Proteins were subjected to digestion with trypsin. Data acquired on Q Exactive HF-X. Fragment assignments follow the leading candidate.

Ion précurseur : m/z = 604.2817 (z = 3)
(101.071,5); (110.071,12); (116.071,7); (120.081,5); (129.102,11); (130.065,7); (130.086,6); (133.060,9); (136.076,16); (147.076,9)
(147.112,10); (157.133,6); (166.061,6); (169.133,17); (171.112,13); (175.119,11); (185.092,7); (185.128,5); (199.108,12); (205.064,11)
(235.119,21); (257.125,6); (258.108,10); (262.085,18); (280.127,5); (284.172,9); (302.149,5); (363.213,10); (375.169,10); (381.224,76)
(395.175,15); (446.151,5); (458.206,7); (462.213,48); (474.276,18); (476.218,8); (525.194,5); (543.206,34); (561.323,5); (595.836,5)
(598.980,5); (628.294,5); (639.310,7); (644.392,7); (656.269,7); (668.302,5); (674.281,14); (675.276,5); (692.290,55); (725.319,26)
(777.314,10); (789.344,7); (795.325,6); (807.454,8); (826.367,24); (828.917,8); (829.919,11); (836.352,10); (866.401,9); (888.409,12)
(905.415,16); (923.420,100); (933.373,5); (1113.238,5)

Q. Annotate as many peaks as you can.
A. y9+ at 923.420; y3+ at 381.224; b7+ at 692.290; y9++ at 462.213; PTGGDD internal at 543.206; y7+ at 725.319; y8+ at 826.367; PH internal at 235.119; b3+ at 262.085; y9-H2O+ at 905.415; b7-H2O+ at 674.281; GL internal at 171.112; b9+ at 888.409; PT internal at 199.108; immonium H at 110.071; y1-H2O+ at 129.102; b2+ at 205.064; b4+ at 375.169; y1+ at 147.112; y3-H2O+ at 363.213; y2+ at 284.172; b5+ at 476.218; b5-H2O+ at 458.206; b8+ at 789.344; y1-NH3+ at 130.086; y6+ at 668.302; b7-CH4SO+ at 628.294

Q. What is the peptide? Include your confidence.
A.
* M[+15.9949]GGLTTDPVPTGGDDPHK (almost certain, 99%)

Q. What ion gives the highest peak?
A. The m/z 923.420 peak is y9+, meaning the last 9 residues (PTGGDDPHK), charge 1+.